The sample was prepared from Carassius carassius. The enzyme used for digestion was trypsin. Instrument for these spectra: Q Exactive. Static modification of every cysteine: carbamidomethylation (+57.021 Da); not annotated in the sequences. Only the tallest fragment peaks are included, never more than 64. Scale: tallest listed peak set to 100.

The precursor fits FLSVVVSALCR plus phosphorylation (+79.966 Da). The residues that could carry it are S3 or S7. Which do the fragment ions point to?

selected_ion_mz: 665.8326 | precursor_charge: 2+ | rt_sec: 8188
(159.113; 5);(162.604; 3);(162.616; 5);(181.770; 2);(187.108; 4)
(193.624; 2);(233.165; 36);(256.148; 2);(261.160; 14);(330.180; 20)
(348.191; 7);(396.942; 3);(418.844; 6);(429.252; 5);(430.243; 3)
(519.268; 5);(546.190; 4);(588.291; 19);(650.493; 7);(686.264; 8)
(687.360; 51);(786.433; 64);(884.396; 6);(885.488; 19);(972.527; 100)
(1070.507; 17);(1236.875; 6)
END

Modification site S7, peptide FLSVVVS[Phospho]ALCR. b3 at 348.191, y5 at 686.264 and y7 at 884.396 will fit S7 but will not fit S3.

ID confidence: very high
Peak assignments:
519.268 → y4
686.264 → y5 +S[Phospho]
884.396 → y7 +VV
1070.507 → y9 +SV
261.160 → b2 +FL
348.191 → b3 +S
588.291 → y5-98
687.360 → y6-98
786.433 → y7-98
885.488 → y8-98
972.527 → y9-98
330.180 → b3-18
429.252 → b4-18
233.165 → a2
159.113 → int. SV-28
187.108 → int. SV